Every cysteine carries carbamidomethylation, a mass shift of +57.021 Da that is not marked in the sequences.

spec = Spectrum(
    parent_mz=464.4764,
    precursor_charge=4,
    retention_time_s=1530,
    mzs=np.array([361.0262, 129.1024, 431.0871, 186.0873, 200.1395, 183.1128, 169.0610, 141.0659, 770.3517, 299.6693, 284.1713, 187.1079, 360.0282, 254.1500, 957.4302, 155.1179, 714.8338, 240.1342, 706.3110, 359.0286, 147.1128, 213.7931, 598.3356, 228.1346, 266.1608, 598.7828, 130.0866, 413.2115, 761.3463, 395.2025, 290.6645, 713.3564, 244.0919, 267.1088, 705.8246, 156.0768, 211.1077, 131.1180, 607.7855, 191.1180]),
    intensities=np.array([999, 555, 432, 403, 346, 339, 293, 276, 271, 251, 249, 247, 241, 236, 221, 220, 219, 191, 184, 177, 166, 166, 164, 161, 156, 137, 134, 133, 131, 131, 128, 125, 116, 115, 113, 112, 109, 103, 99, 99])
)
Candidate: ANIQDVEKDEDGKEHK
Confidence in the match: 99%
Modifications: none
Theoretical neutral mass: 1853.8755 Da
Error: +0.5 ppm
Explained intensity: 44%
Backbone bonds with an ion: 9 of 15
Species: Mus musculus
Measured neutral mass: 1853.876 Da
Residues the ladder does not order: A1-N2, I3-Q4, D5-V6, E7-K8, D9-E10, G12-K13
Peak annotations: 129.1024 -> y1-H2O | 186.0873 -> b2 | 169.0610 -> b2-NH3 | 770.3517 -> y13-NH3^2+ | 299.6693 -> y5^2+ | 284.1713 -> y2 | 957.4302 -> y8 | 714.8338 -> y12^2+ | 147.1128 -> y1 | 598.3356 -> y5 | 266.1608 -> y2-H2O | 598.7828 -> y10-H2O^2+ | 130.0866 -> y1-NH3 | 413.2115 -> y3 | 395.2025 -> y3-H2O | 290.6645 -> y5-H2O^2+ | 713.3564 -> y6 | 705.8246 -> y12-H2O^2+ | 607.7855 -> y10^2+

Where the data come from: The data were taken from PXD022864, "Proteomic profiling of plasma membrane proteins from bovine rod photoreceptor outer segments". The study covers Bos taurus and Mus musculus. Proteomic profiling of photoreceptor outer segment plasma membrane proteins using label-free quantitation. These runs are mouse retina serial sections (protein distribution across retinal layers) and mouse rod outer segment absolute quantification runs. The sample: material: retina serial section; section number: 5. The sample was digested using trypsin. Acquired on Q Exactive HF with HCD.